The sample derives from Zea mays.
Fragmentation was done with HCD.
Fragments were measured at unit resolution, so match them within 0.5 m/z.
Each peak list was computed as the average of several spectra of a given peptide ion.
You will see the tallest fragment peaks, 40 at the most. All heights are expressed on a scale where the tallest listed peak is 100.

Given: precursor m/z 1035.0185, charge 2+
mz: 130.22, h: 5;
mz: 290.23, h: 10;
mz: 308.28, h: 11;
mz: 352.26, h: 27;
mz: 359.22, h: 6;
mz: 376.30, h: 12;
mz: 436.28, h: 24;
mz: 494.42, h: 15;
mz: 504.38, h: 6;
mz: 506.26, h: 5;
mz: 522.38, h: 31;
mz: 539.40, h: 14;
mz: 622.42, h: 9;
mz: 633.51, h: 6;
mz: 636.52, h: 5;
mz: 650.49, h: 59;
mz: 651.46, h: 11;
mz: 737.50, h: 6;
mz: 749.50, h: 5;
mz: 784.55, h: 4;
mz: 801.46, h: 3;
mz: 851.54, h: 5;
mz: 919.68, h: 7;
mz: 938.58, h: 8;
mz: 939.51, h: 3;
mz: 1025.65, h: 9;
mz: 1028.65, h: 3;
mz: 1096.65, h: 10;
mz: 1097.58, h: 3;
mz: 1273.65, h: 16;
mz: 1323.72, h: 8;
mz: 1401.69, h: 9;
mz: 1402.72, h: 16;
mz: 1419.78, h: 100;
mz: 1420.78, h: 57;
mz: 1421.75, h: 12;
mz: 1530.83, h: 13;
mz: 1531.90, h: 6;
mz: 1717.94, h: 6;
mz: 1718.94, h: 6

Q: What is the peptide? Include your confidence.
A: TLHGLQPPEASSNTLFNDK
P(correct): 0.99

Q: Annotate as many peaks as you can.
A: y1-NH3 130.22; b3 352.26; y3-NH3 359.22; y3 376.30; a5 494.42; b5-H2O 504.38; y4-NH3 506.26; b5 522.38; a6 622.42; b6-NH3 633.51; y5 636.52; b6 650.49; b6 M+1 651.46; y6 737.50; y7 851.54; y8 938.58; y8 M+1 939.51; y9 1025.65; y10 1096.65; y10 M+1 1097.58; y13-H2O 1401.69; y13-NH3 1402.72; y13 1419.78; y13 M+1 1420.78; y14-NH3 1530.83; y14-NH3 M+1 1531.90; y16 1717.94; y16 M+1 1718.94

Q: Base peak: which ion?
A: mz=1419.78; ion=y13; description=the last 13 residues (PPEASSNTLFNDK), charge 1+

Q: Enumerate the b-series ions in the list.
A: b3, b5 and b6.

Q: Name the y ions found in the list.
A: y3, y5, y6, y7, y8, y9, y10, y13 and y16.

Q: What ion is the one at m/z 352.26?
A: m/z 352.26 is identified as b3, representing the first 3 residues (TLH), charge 1+.